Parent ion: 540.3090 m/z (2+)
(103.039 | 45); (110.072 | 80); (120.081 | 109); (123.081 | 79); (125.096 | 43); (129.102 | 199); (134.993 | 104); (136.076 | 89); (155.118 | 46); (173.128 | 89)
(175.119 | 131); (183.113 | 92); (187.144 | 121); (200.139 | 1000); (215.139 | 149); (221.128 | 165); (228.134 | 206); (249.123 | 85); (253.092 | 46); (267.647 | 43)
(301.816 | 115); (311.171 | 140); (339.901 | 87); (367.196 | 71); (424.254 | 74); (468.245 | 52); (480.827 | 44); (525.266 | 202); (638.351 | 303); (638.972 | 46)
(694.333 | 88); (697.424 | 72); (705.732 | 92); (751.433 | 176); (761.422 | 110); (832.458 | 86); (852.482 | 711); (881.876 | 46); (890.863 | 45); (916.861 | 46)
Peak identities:
ion	m/z
y1-H2O	129.102
imm. Y	136.076
LT-CO internal	187.144
a2	200.139
LT internal	215.139
b2	228.134
b3-H2O	311.171
y3	367.196
b4-H2O	424.254
y4	468.245
y5	525.266
y6	638.351
y7	751.433
y8	852.482
Top candidate: NLTIIGTGYK (99%)
Modified residues: none
Monoisotopic mass: 1078.6023 Da
Error: +1.1 ppm
Share of listed intensity explained: 63%
Bond coverage: 6 of 9
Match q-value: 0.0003
Species: Synechocystis sp.
Precursor neutral mass: 1078.603 Da
Order not fixed by the main ion series: N1-L2, G8-K10

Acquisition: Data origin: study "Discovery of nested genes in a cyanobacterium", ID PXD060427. Species of origin: Synechocystis sp. PCC 6803. The sample: strain: PCC 6803 wild type; material: cells; genotype: wild type carrying rhamnose-inducible FLAG-tagged protein plasmid; medium: CD medium, high-density cultivation; time: 24 h after rhamnose induction; extract: anti-FLAG co-immunoprecipitation eluate. Proteolytic enzyme: trypsin. Data were collected on Q Exactive HF. These are deconvoluted peaks, so an ion of higher charge, the precursor included, can appear at its 1+ m/z.